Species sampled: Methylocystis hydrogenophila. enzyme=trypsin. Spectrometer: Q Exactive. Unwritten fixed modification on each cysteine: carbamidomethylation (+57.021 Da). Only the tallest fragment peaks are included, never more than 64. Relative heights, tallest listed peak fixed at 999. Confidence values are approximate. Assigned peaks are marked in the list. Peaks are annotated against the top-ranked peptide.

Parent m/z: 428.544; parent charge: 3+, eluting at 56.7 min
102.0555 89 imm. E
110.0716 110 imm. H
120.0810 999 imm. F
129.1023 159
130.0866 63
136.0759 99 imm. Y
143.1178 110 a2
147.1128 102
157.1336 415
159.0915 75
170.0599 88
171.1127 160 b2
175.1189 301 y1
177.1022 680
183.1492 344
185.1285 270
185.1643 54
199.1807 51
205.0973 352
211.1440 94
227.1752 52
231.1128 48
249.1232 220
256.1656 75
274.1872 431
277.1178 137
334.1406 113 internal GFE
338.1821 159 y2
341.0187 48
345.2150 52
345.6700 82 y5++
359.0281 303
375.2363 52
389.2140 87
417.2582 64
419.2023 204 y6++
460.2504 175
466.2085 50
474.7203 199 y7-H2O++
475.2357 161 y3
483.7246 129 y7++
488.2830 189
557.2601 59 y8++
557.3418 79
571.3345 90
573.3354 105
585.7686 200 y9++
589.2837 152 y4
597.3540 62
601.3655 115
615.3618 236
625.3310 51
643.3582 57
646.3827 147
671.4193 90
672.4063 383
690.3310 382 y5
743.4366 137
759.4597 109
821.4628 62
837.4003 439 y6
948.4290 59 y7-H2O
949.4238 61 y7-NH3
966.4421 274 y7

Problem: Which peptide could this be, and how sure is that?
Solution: {"IGFEFTNHYR": 0.99}

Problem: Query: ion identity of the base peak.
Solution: The annotation at m/z 120.0810 is imm. F, which stands for the immonium ion of phenylalanine.

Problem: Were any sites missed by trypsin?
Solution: There are none.